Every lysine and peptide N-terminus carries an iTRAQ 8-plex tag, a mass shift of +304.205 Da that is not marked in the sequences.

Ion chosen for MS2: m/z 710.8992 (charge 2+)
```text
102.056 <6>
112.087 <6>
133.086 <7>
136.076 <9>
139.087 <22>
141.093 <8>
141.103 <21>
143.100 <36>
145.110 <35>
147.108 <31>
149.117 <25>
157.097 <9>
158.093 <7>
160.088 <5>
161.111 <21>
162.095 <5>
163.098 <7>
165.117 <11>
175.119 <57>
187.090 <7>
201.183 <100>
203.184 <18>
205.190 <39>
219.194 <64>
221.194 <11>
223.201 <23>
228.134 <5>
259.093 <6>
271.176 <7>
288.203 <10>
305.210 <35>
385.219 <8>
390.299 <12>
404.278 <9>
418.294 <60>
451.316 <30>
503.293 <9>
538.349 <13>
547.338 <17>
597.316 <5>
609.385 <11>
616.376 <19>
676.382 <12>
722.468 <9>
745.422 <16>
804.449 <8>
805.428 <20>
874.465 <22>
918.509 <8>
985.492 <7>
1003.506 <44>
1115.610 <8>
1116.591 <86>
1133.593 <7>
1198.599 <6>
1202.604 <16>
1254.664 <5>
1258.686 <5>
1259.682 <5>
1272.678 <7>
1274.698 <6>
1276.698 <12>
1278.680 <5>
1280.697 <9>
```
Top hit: LEEELTNLR (secure)
Elemental formula: C54[13C]7H105N16[15N]O21
Calculated mass: 1419.7876 Da
Precursor mass error: -2.6 ppm
Backbone bonds with an ion: 7 of 8
Protein: Keratin 18b (A0A3Q1GQN8)
Precursor neutral mass: 1419.784 Da
Order not fixed by the main ion series: T6-N7
Labelled peaks:
```text
102.056 <6> Imm-E
112.087 <6> Imm-R-NH3
133.086 <7> none
136.076 <9> none
139.087 <22> none
141.093 <8> none
141.103 <21> none
143.100 <36> none
145.110 <35> none
147.108 <31> none
149.117 <25> none
157.097 <9> none
158.093 <7> y1-NH3
160.088 <5> none
161.111 <21> none
162.095 <5> none
163.098 <7> none
165.117 <11> none
175.119 <57> y1
187.090 <7> none
201.183 <100> none
203.184 <18> none
205.190 <39> none
219.194 <64> none
221.194 <11> none
223.201 <23> none
228.134 <5> none
259.093 <6> none
271.176 <7> y2-NH3
288.203 <10> y2
305.210 <35> intact tag
385.219 <8> y3-NH3
390.299 <12> a1
404.278 <9> none
418.294 <60> b1
451.316 <30> none
503.293 <9> y4
538.349 <13> none
547.338 <17> b2
597.316 <5> none
609.385 <11> none
616.376 <19> y5
676.382 <12> b3
722.468 <9> none
745.422 <16> y6
804.449 <8> none
805.428 <20> b4
874.465 <22> y7
918.509 <8> b5
985.492 <7> y8-H2O
1003.506 <44> y8
1115.610 <8> none
1116.591 <86> none
1133.593 <7> b7
1198.599 <6> none
1202.604 <16> none
1254.664 <5> none
1258.686 <5> none
1259.682 <5> none
1272.678 <7> none
1274.698 <6> none
1276.698 <12> none
1278.680 <5> none
1280.697 <9> none
```

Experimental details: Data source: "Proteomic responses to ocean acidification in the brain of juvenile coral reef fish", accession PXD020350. The sample under study is from Acanthochromis polyacanthus. Experimental condition: material: whole brain; time: juvenile, 5 weeks old; extract: protein, tryptic peptides, SCX fractionated; mixed channels: control and elevated CO2 (short-term, long-term, inter-generational) for sensitive and tolerant parental phenotypes. The peptides result from digestion with trypsin. Spectrometer: Q Exactive HF.